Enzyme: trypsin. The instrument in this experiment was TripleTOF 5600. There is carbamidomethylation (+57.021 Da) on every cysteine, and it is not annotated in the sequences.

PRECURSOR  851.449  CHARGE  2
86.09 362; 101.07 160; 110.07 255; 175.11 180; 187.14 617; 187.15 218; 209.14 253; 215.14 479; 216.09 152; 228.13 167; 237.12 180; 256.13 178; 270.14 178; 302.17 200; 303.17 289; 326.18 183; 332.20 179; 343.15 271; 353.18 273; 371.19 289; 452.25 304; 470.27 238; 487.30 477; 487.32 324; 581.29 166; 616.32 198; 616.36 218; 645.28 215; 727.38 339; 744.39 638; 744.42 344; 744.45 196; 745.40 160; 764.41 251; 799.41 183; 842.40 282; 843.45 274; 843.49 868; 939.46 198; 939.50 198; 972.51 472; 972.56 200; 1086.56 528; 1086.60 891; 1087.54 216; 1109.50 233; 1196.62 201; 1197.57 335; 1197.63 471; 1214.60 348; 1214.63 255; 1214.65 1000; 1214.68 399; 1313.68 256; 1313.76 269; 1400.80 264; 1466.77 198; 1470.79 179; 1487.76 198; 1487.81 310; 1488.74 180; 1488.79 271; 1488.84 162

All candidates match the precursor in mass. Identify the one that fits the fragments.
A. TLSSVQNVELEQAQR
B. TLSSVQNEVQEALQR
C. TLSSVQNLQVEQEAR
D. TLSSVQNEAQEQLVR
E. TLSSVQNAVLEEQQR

Answer: B
Match counts for b and y ions: 10 for A, 12 for B, 10 for C, 10 for D and 10 for E.

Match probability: 99%
Matched peaks: 86.09 is imm. L/I | 101.07 is imm. Q | 175.11 is y1 | 187.14 is a2 | 215.14 is b2 | 302.17 is b3 | 303.17 is y2 | 371.19 is b4-18 | 470.27 is b5-18 | 487.30 is y4 | 616.32 is b6 | 727.38 is y6-17 | 744.39 is y6 | 842.40 is b8-17 | 843.45 is y7 | 972.51 is y8 | 1086.56 is b10 | 1196.62 is y10-18 | 1197.57 is b11-18 | 1214.60 is y10 | 1313.68 is y11 | 1487.76 is y13